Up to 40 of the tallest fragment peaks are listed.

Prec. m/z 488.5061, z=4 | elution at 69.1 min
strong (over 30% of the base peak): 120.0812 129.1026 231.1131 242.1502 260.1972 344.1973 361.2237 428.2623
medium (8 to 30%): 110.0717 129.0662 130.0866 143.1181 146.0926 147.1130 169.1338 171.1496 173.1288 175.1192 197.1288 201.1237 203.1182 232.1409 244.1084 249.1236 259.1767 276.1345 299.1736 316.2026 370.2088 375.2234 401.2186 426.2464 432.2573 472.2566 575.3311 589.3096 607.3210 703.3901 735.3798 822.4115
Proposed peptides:
  VVETSHYTVLGDAFKER [weak, 60%]
  other [weak, 40%]
Neutral mass: 1949.995 Da
Ions assigned: 120.0812 (imm(F)), 175.1192 (y1), 822.4115 (y7), 171.1496 (a2), 110.0717 (imm(H)), 432.2573 (y3)

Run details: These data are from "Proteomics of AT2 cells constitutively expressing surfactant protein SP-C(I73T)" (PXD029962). Species: Mus musculus. Proteomic comparison of isolated lung alveolar type 2 cells from postnatal day 21 mice. Mice carry the surfactant protein C I73T knock-in mutation, with or without AT2-specific Emc3 deletion, and are compared with controls. The aim is to see how Emc3 loss changes the proteome altered by the mutation. Sample details: strain: C57BL/6J; material: isolated lung alveolar type 2 cells; genotype: wild type (WT/CreERT). Enzyme: trypsin. For these measurements the instrument was Q Exactive HF and fragmentation was done by HCD.